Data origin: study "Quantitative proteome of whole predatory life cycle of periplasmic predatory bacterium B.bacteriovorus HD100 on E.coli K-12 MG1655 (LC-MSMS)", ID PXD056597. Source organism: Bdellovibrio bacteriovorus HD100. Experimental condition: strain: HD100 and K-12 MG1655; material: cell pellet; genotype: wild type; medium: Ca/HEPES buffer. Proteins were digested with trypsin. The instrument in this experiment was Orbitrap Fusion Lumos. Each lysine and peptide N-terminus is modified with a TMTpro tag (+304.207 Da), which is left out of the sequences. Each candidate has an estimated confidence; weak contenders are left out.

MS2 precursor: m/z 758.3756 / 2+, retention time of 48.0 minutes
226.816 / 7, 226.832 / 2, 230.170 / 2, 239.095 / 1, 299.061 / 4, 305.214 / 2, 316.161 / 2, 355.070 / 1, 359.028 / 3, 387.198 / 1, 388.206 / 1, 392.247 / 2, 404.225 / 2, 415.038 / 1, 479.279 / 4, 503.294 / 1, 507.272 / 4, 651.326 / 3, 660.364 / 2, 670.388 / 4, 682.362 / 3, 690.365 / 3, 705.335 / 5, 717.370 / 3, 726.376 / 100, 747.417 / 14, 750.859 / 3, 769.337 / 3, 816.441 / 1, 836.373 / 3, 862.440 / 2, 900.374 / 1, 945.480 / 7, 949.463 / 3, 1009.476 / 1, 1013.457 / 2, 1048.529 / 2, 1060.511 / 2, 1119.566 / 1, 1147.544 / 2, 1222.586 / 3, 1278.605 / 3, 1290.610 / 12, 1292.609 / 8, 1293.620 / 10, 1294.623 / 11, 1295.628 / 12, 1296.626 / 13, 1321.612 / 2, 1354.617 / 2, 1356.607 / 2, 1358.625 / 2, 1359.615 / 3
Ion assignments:
  305.21 cleaved tag
  316.16 y3-NH3
  387.20 y4-NH3
  392.25 b1
  404.23 y4
  479.28 a2
  503.29 y5
  507.27 b2
  705.34 b4-CH4SO
  726.38 parent-CH4SO++
  747.42 y7
  769.34 b4
  836.37 b5-CH4SO
  862.44 y8
  900.37 b5
  945.48 y9-CH4SO
  949.46 b6-CH4SO
  1009.48 y9
  1013.46 b6
  1048.53 b7-CH4SO
  1060.51 y10-CH4SO
  1119.57 b8-CH4SO
  1222.59 b9-H2O
Top hit: SDM[+15.9949]DMIVAGTR - 0.90
Share of listed intensity explained: 57%
Cleavages seen: 7 of 10
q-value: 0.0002
Species: Bdellovibrio bacteriovorus
Order taken from the database: A8-R11